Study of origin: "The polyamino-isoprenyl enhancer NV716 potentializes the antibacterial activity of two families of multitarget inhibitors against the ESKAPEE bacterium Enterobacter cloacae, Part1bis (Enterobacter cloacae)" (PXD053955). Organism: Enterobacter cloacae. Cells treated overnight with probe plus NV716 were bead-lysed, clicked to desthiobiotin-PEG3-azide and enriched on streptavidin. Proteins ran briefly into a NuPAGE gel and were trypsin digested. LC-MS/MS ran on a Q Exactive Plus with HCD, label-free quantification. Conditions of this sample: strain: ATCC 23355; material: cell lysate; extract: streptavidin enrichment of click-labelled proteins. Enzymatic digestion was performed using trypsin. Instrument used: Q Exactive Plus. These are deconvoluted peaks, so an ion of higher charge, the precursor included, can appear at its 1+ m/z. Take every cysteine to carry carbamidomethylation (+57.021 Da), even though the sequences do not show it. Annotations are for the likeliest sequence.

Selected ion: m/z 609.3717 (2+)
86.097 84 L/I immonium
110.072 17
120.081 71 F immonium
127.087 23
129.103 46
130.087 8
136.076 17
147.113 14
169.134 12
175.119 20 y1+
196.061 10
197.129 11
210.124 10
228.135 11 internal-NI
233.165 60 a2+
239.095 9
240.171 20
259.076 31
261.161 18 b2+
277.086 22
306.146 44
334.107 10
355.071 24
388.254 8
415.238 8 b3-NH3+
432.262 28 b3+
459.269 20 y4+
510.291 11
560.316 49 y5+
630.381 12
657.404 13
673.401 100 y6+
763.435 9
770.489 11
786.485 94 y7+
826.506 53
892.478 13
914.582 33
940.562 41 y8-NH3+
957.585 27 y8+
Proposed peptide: FIK(carb)ILTGNIR
Assignment confidence: highly likely, 90%
Competing matches: n/a
PTMs: carbamylation on K3
Monoisotopic mass: 1216.7292 Da
Precursor mass error: -0.3 ppm
Matched intensity: 56%
Cleavages seen: 6 of 9
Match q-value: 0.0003
Protein: tRNA sulfurtransferase (thiI, A0A2T4XZG5)
Location: 22-31
Organism: Enterobacter cloacae
Neutral mass: 1216.729 Da